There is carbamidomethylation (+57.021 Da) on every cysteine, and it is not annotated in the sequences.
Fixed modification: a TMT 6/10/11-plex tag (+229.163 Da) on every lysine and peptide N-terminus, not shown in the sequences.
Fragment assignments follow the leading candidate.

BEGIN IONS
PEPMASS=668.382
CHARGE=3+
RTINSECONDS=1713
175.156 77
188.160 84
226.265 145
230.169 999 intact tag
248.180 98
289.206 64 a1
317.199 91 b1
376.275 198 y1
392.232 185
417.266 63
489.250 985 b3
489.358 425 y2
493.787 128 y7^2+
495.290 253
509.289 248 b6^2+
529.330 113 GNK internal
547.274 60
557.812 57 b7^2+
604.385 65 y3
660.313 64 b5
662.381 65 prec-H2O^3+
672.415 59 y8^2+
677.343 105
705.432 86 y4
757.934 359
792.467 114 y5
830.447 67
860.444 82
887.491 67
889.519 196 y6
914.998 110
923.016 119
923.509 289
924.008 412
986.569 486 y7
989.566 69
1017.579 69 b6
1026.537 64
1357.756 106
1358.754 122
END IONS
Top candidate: SGN(+0.98)GNKPPSTDLK 98%
Modifications: deamidation on N3 | Formula: C78[13C]12H150N19[15N]3O28 | Explained intensity: 61% | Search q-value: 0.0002 | Protein match: Ras-related protein Rab-13 (RAB13, P51153) | Species: Homo sapiens | Measured neutral mass: 2002.124 Da

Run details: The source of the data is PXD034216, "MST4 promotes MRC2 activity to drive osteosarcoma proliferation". The sample was obtained from Homo sapiens. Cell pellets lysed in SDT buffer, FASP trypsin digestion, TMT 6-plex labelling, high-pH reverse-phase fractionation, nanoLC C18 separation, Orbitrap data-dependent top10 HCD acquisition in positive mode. Sample conditions: strain: SaOS-2; material: osteosarcoma cells; tmt mix: MST4 overexpression and empty vector control, three replicates each. Proteins were cut into peptides with trypsin. Instrument: Orbitrap Fusion (fragmentation by HCD).